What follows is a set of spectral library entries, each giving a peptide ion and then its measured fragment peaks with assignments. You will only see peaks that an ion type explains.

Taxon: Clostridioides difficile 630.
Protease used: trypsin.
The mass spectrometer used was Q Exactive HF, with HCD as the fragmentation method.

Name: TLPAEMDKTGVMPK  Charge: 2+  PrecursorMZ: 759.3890
129.103	27	y1-H2O+
130.087	6	y1-NH3+
141.102	19	PA-CO internal
147.113	19	y1+
169.098	25	PA internal
187.144	78	a2+
215.141	5	b2+
226.156	7	y2-H2O+
244.166	66	y2+
298.141	21	PAE internal
375.207	11	y3+
429.182	6	PAEM internal
544.211	6	PAEMD internal
568.272	13	y10++
632.336	6	y6+
652.325	100	y12++
875.472	10	y8+
1006.505	25	y9+
1135.557	21	y10+
1206.586	9	y11+
1303.647	32	y12+
Confidence: 99%

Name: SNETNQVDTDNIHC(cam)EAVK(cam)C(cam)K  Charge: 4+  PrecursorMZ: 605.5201
101.071	45	imm Q
110.072	18	imm H
129.102	25	y1-H2O+
185.055	22	b2-NH3+
189.087	17	DT-CO internal
202.083	54	b2+
217.082	26	DT internal
307.142	45	y2+
314.097	15	b3-NH3+
331.125	25	b3+
415.148	10	b4-NH3+
446.151	20	DTDN internal
492.262	35	y3+
544.753	28	y8++
546.216	10	b5+
591.322	19	y4+
656.264	10	b6-H2O+
657.247	23	b6-NH3+
658.309	22	y10++
662.366	18	y5+
674.272	38	b6+
715.830	24	y11++
766.356	45	y12++
814.864	18	y13-H2O++
815.367	30	y13-H2O++ iso1
823.867	100	y13++
873.397	19	y14++
873.894	23	y14++ iso1
951.439	43	y7+
1088.494	50	y8+
Confidence: 90%

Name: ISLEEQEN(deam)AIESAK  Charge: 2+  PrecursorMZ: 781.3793
129.103	49	y1-H2O+
130.086	12	y1-NH3+
147.113	38	y1+
173.129	65	a2+
183.113	11	b2-H2O+
201.123	63	b2+
215.139	100	LE-CO internal
217.083	12	ES internal
243.134	45	LE internal
296.197	44	b3-H2O+
305.183	35	y3+
330.166	13	SLE internal
434.225	44	y4+
547.307	12	y5+
618.347	18	y6+
733.371	44	y7+
862.415	46	y8+
973.456	12	y9-NH3+
990.474	41	y9+
1119.518	66	y10+
1248.556	51	y11+
1448.681	14	y13+
Confidence: 99%